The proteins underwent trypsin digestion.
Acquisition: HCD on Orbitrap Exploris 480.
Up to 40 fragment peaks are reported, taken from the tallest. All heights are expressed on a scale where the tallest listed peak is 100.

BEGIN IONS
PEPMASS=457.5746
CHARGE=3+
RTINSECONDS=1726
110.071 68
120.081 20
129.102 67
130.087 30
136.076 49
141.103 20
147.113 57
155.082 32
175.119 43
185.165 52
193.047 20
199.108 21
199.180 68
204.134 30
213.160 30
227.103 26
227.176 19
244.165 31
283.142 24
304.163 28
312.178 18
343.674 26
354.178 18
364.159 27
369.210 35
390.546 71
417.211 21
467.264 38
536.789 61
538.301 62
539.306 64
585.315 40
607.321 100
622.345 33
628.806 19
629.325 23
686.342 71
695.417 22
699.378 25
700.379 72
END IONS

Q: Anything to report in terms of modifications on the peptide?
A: Nope.

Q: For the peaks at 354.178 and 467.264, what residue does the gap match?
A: The spacing comes out at 113.086. That corresponds to leucine or isoleucine (L/I), residue mass 113.084.

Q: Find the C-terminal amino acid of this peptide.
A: K, that is, lysine.

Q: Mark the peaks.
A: {"147.113": "y1", "244.165": "y2", "607.321": "y5", "304.163": "y5++", "417.211": "y7++", "283.142": "b3", "354.178": "b4", "467.264": "b5", "538.301": "b6", "129.102": "y1-H2O", "130.087": "y1-NH3", "141.103": "a2", "110.071": "Imm-H"}

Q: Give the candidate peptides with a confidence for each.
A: APNALAPEPEHPK
Estimated confidence: very high
Alternatives: none

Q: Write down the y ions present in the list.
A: y1, y2, y5 and y7.

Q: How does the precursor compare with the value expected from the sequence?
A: Since the calculated m/z is 457.5736, the error works out to +2.2 ppm.

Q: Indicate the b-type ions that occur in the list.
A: b3, b4, b5 and b6.